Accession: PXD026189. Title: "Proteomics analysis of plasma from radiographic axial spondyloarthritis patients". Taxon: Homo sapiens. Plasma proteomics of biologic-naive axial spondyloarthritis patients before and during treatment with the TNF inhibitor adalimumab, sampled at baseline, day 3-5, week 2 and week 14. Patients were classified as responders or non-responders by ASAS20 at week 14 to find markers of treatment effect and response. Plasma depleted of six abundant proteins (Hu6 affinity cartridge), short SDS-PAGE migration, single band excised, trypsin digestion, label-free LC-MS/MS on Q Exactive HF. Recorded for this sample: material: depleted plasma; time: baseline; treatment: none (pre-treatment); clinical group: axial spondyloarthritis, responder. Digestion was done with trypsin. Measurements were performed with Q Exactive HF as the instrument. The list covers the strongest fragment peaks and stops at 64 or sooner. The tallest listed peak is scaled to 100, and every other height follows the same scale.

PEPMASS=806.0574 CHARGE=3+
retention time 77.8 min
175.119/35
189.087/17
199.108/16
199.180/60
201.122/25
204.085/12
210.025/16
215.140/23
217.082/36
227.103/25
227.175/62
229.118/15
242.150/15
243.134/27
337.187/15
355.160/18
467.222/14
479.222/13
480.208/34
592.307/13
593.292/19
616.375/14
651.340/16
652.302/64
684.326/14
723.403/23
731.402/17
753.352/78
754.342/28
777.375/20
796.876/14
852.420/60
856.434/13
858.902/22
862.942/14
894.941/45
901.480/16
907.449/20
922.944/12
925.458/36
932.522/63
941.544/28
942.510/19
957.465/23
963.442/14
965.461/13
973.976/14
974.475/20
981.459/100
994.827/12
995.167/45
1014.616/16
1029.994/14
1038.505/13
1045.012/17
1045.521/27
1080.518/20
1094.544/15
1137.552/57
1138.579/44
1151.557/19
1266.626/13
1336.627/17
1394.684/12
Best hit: QGPVN(deam)LLSDPEQGVEVTGQYER
Assignment confidence: 0.70
Runners-up: Q(deam)GPVNLLSDPEQGVEVTGQYER [0.20]
The fragments leave the site open.
Measured neutral mass: 2415.150 Da
Peaks accounted for for the first candidate:
| m/z | ion |
|---|---|
| 981.459 | y8 |
| 753.352 | y6 |
| 652.302 | y5 |
| 227.175 | int. LL |
| 199.180 | int. LL-CO |
| 852.420 | y7 |
| 1137.552 | y10 |
| 925.458 | b9 |
| 175.119 | y1 |
| 480.208 | b5-NH3 |
| 201.122 | int. LS |
| 227.103 | int. PE |
| 723.403 | b7 |
| 1080.518 | y9 |
| 907.449 | b9-H2O |
| 1151.557 | b11 |
| 593.292 | b6-NH3 |
| 355.160 | int. PEQ |
| 1336.627 | b13 |
| 199.108 | int. PE-CO |
| 229.118 | int. N(deam)L |
| 467.222 | y3 |
| 963.442 | y8-H2O |
| 592.307 | b6-H2O |
| 479.222 | b5-H2O |